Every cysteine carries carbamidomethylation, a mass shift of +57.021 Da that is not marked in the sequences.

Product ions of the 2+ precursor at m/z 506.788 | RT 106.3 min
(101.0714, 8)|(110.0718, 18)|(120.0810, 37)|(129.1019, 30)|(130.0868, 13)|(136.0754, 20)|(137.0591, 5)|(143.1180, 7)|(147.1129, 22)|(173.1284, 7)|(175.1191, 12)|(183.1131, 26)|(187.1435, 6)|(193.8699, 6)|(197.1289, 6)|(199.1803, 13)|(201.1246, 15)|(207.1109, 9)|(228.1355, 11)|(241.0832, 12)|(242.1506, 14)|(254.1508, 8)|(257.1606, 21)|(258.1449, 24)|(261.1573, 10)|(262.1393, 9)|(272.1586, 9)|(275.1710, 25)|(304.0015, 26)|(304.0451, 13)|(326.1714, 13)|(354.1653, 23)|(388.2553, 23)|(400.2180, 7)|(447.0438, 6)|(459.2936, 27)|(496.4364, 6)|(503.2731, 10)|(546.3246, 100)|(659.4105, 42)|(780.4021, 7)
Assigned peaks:
- 147.1129: y1
- 275.1710: y2
- 388.2553: y3
- 459.2936: y4
- 546.3246: y5
- 659.4105: y6
- 241.0832: b2
- 354.1653: b3
- 129.1019: y1-H2O
- 130.0868: y1-NH3
- 257.1606: y2-H2O
- 258.1449: y2-NH3
- 326.1714: a3
- 173.1284: internal LS-CO
- 183.1131: internal LS-H2O
- 201.1246: internal LS
- 242.1506: internal LQ
- 254.1508: internal LSA-H2O
- 272.1586: internal LSA
- 400.2180: internal SALQ
- 101.0714: imm Q
Suggested sequence: [Gln->pyro-Glu]-QEILSALQK
Probability: 0.99
Monoisotopic mass: 1011.5601 Da; Bond coverage: 7 of 8; Precursor neutral mass: 1011.561 Da; Residues the ladder does not order: Q1-E2

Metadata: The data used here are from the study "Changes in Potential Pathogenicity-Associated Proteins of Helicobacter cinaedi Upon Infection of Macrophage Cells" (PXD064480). The specimen is from Helicobacter cinaedi CCUG 18818 = ATCC BAA-847. The sample: strain: ATCC BAA-847. The digesting enzyme was trypsin. These spectra were measured on Q Exactive HF.